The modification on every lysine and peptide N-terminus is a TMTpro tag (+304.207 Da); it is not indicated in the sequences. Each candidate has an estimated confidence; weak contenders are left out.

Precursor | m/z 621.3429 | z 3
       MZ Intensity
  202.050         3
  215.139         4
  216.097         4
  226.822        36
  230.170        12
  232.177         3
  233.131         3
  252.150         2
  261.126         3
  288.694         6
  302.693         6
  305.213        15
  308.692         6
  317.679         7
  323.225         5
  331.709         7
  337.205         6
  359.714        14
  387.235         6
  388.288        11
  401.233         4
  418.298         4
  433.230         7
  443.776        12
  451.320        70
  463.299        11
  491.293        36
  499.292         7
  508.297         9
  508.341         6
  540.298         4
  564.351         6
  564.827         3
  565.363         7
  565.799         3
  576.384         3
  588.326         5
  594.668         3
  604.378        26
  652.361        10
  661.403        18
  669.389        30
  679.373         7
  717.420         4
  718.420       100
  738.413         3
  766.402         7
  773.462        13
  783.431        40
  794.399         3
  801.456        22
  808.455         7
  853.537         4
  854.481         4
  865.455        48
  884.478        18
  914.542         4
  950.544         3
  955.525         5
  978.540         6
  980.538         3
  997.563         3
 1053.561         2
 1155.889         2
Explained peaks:
mz,ion
451.32,y1+
669.39,y2+
783.43,y3+
884.48,y4+
997.56,y5+
491.29,b1+
604.38,b2+
661.40,b3+
718.42,b4+
865.46,b5+
978.54,b6+
652.36,y2-NH3+
766.40,y3-NH3+
980.54,y5-NH3+
801.46,b5-CH4SO+
914.54,b6-CH4SO+
463.30,a1+
576.38,a2+
950.54,a6+
215.14,LT internal
216.10,TN internal
233.13,M[Oxidation]L-CO internal
261.13,M[Oxidation]L internal
305.21,tag ion
Peptide matches:
1) WLGGM[Oxidation]LTNW[Dioxidation]K	0.90
Mods: oxidation on M5 and dioxidation on W9; Formula: C73[13C]14H134N16[15N]4O22S; Calculated mass: 1861.0053 Da; Precursor mass error: +0.8 ppm; Intensity explained: 65%; Bond coverage: 9 of 9; Measured neutral mass: 1861.007 Da

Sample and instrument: The peptides result from digestion with trypsin. The instrument in this experiment was Orbitrap Fusion Lumos.